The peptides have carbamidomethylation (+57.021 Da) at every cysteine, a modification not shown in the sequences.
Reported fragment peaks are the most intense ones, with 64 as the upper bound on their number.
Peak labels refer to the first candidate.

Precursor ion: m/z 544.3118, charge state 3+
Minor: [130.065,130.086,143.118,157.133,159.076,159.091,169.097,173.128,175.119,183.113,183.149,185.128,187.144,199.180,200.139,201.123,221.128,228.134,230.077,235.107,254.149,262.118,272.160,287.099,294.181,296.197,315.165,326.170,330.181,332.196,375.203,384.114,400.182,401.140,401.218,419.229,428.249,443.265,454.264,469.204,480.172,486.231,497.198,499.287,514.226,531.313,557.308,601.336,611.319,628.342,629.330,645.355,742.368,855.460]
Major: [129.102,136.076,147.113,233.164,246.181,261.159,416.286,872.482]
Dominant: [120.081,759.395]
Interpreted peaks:
- 147.113: y1 +K
- 246.181: y2 +V
- 416.286: y4 +GI
- 531.313: y5 +D
- 645.355: y6 +N
- 759.395: y7 +N
- 872.482: y8 +L
- 261.159: b2 +FL
- 332.196: b3 +A
- 419.229: b4 +S
- 129.102: y1-H2O
- 130.086: y1-NH3
- 742.368: y7-NH3
- 855.460: y8-NH3
- 401.218: b4-H2O
- 628.342: b6-H2O
- 629.330: b6-NH3
- 233.164: a2
- 157.133: LA-CO internal
- 159.076: AS internal
- 173.128: SL-CO internal
- 183.113: SL-H2O internal
- 185.128: LA internal
- 200.139: LN-CO internal
- 201.123: SL internal
- 228.134: LN internal
- 230.077: ND internal
- 254.149: LAS-H2O internal
- 272.160: LAS internal
- 287.099: NDG internal
- 315.165: SLN internal
- 400.182: NDGI internal
- 401.140: NNDG internal
- 428.249: SLNI internal
- 120.081: imm. F
Candidates, best first: {"FLASLNILNNDGIVK": 0.99}
PTMs: none; Formula: C74H123N19O22; Calculated mass: 1629.9090 Da; Explained intensity: 71%; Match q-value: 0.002; Measured neutral mass: 1629.914 Da

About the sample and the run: Protein cleavage by trypsin. Mass spectrometer: Q Exactive. Fragmentation method: HCD.